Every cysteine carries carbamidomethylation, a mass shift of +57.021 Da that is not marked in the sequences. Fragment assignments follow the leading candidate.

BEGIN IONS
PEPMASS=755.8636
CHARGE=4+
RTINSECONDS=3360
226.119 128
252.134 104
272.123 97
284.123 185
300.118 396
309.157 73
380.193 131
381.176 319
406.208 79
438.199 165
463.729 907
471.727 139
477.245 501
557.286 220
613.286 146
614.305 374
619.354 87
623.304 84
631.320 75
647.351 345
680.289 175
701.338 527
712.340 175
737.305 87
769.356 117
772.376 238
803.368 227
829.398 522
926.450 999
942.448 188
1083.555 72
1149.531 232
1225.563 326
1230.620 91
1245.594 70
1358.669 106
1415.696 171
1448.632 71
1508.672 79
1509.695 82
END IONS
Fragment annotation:
ion	m/z
int PQ	226.119
int PGP	252.134
int PGE	284.123
int GEP[Oxidation]	300.118
int GPPG	309.157
int PGPQ	380.193
int PPGE	381.176
int PGPPG	406.208
y10(2+)	463.729
int PGPPGA	477.245
y5	557.286
y13(2+)	613.286
y6	614.305
a8	619.354
b8	647.351
y7	701.338
y8	772.376
y17(2+)	803.368
y9	829.398
y10	926.450
b13	1083.555
y13	1225.563
b14	1230.620
b16	1415.696
y16	1508.672
Match: GLPGPPGAPGPQGFQGPPGEP[Oxidation]GEPGASGPMGPR (prob. 85%) / GLPGPPGAPGPQGFQGPPGEPGEP[Oxidation]GASGPMGPR (prob. 5%)
Too few site-determining ions to place the modification firmly.
Mods: oxidation on P21
Theoretical neutral mass: 3019.4247 Da
Matched intensity: 80%
Measured neutral mass: 3019.425 Da

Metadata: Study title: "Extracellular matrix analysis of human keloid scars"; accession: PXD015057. The sample was taken from Homo sapiens. Sample details: material: dermis (de-epithelialized skin); extract: 4 M guanidine hydrochloride (integral ECM fraction). The proteins had been digested by trypsin. Analysis was carried out on Q Exactive.